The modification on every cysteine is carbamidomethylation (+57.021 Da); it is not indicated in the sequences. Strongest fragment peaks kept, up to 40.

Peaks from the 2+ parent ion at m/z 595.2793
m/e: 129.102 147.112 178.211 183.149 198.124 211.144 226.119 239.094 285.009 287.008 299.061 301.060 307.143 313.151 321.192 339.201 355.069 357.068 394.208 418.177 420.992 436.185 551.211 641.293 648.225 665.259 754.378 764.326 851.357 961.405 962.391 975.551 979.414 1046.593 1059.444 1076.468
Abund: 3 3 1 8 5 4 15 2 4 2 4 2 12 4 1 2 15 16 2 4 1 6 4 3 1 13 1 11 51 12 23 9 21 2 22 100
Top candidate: LPQSVNDECK, probability 0.99
Modifications: only the fixed ones
Chemical formula: C48H80N14O19S
Calculated monoisotopic mass: 1188.5445 Da
Mass error: -0.4 ppm
Share of listed intensity explained: 84%
Backbone bonds with an ion: 9 of 9
Taxon: Trichoplusia ni
Neutral mass: 1188.544 Da
Stretches of unproven order: none
Ion assignments:
* 129.102 = y1-H2O
* 147.112 = y1
* 183.149 = a2
* 198.124 = internal PQ-CO
* 211.144 = b2
* 226.119 = internal PQ
* 307.143 = y2
* 313.151 = internal PQS
* 321.192 = b3-H2O
* 339.201 = b3
* 418.177 = y3-H2O
* 436.185 = y3
* 551.211 = y4
* 641.293 = internal PQSVND
* 648.225 = y5-NH3
* 665.259 = y5
* 754.378 = b7
* 764.326 = y6
* 851.357 = y7
* 961.405 = y8-H2O
* 962.391 = y8-NH3
* 979.414 = y8
* 1059.444 = y9-NH3
* 1076.468 = y9

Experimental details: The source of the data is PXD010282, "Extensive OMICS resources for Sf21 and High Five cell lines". The study's record names Spodoptera frugiperda and Trichoplusia ni. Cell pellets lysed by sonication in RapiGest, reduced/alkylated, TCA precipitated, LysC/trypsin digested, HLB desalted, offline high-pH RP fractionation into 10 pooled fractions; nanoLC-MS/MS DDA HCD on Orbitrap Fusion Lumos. Protein digestion was performed with trypsin. Fragment peaks have been charge-reduced to 1+ wherever their charge could be determined.